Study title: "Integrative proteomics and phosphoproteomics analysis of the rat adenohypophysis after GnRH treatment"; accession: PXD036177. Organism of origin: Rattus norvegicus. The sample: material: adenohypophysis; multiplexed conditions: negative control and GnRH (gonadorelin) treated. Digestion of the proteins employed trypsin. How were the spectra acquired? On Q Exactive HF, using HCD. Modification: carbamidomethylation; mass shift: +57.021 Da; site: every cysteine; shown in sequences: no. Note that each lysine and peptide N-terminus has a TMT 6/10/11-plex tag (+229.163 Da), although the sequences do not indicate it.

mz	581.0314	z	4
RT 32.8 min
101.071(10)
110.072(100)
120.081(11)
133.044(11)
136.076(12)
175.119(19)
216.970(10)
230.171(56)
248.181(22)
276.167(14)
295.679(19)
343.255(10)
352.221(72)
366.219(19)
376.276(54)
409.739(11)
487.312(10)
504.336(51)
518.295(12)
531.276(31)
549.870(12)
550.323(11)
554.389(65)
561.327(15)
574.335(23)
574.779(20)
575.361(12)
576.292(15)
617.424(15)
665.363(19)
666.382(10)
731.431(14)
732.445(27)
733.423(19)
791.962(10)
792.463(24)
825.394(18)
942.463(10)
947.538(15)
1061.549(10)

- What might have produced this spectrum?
  IW(+31.99)TAHYDPNHCFIETR
Certainty: fairly confident
Competing matches: none

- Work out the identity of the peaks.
  110.072 imm. H, 230.171 tag ion, 574.779 b7++, 665.363 y5+, 175.119 y1+, 825.394 y6+, 561.327 b2+, 276.167 y2+, 518.295 y4+, 136.076 imm. Y, 133.044 imm. C(cam), 120.081 imm. F, 343.255 b1+